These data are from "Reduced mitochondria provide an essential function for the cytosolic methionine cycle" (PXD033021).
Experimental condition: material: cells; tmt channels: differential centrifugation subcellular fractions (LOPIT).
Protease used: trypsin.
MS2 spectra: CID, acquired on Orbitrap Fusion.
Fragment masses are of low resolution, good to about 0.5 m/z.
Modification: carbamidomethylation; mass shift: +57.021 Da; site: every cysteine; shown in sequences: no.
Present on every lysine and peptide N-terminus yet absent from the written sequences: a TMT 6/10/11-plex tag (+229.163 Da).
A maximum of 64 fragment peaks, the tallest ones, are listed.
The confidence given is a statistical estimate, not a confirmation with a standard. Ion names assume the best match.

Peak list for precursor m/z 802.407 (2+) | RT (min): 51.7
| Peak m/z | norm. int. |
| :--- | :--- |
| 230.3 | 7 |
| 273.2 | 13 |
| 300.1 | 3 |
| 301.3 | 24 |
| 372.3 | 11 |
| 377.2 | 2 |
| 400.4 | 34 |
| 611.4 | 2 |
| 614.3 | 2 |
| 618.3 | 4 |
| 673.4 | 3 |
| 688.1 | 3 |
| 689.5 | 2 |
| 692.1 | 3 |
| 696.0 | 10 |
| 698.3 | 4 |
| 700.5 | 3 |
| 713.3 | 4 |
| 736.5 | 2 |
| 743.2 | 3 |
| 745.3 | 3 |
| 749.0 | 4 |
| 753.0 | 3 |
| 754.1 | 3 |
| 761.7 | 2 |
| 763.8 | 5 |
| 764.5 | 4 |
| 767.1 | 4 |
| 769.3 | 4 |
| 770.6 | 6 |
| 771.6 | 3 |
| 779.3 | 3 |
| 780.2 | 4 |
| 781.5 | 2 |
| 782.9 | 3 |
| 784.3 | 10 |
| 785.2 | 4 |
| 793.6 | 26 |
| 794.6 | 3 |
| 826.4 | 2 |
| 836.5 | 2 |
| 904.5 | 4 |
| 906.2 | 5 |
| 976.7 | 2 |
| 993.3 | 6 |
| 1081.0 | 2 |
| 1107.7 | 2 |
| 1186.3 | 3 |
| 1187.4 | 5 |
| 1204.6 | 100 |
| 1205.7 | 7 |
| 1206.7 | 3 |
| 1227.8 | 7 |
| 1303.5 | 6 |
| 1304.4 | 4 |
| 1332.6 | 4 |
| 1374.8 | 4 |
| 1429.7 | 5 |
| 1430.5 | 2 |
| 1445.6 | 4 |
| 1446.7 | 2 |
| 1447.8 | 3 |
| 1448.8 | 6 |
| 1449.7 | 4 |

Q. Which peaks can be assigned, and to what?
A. y3 (377.2) | y10 (993.3) | y12 (1204.6) | y13 (1303.5) | b1 (301.3) | b2 (400.4) | b4 (611.4) | b5 (698.3) | b6 (769.3) | b7 (826.4) | b11 (1227.8) | b13 (1429.7) | y12-NH3 (1187.4) | a1 (273.2) | a2 (372.3) | prec-H2O^2 (793.6) | y12 isotope (1205.7) | y13 isotope (1304.4)

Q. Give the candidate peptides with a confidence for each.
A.
#1 AVPNSAGSGQEAMR [confident]